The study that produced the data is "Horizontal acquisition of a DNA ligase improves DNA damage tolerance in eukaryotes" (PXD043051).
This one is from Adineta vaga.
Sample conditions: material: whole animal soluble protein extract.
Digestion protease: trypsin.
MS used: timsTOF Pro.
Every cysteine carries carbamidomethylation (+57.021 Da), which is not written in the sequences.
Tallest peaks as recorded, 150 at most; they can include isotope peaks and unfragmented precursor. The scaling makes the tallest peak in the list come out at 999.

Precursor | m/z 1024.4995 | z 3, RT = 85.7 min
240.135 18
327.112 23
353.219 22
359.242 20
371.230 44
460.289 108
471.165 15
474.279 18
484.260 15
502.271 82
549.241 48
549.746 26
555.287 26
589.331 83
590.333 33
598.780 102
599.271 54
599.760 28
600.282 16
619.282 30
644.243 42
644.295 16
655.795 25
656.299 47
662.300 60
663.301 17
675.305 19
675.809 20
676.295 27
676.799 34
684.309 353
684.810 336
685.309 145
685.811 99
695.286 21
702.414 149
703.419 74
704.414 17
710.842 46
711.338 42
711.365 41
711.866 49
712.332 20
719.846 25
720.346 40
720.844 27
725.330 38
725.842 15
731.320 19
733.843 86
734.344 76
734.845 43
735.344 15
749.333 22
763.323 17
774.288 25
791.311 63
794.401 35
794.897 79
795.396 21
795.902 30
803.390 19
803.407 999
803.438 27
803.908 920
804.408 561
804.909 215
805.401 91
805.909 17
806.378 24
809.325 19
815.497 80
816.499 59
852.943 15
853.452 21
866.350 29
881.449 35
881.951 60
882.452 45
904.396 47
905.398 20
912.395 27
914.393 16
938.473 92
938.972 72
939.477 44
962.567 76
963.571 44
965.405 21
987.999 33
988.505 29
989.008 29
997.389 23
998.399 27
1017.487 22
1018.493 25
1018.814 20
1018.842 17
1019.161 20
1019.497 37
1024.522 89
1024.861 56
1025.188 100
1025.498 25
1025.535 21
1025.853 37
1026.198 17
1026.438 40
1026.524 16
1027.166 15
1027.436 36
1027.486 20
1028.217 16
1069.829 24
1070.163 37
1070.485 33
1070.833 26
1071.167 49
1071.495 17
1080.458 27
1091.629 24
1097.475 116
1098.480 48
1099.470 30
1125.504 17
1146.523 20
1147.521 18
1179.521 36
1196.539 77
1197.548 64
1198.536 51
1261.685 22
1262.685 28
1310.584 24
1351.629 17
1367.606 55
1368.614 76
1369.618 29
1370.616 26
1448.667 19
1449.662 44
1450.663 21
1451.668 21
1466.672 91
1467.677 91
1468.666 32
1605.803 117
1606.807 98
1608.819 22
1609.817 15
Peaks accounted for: 240.135: b3-H2O+, 353.219: b4-H2O+, 359.242: y3+, 371.230: b4+, 460.289: y4+, 484.260: b5-H2O+, 502.271: b5+, 589.331: y5+, 590.333: y5+ 13C, 644.295: b6-H2O+, 662.300: b6+, 663.301: b6+ 13C, 702.414: y6+, 703.419: y6+ 13C, 731.320: b7-H2O+, 749.333: b7+, 815.497: y7+, 816.499: y7+ 13C, 912.395: b8+, 962.567: y8+, 963.571: y8+ 13C, 1018.493: precursor-H2O+++, 1018.842: precursor-NH3+++, 1026.438: b9+, 1027.436: b9+ 13C, 1080.458: b10-NH3+, 1097.475: b10+, 1098.480: b10+ 13C, 1179.521: b11-NH3+, 1196.539: b11+, 1197.548: b11+ 13C, 1310.584: b12+, 1367.606: b13+, 1368.614: b13+ 13C, 1369.618: b13+ 13C2, 1370.616: b13+ 13C3, 1448.667: b14-H2O+, 1449.662: b14-NH3+, 1450.663: b14-NH3+ 13C, 1451.668: b14-NH3+ 13C2, 1466.672: b14+, 1467.677: b14+ 13C
Candidates:
* VASIMCSYNAVNGVPSCGNKFILETIAR (confidence 90%)
Elemental formula: C132H215N37O41S3 | Calculated mass: 3070.5038 Da | Share of listed intensity explained: 22% | Bonds covered: 17 of 27 | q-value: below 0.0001 | Neutral mass: 3070.477 Da | Residues whose order the peaks leave open: V1-I4, P15-K20, I26-R28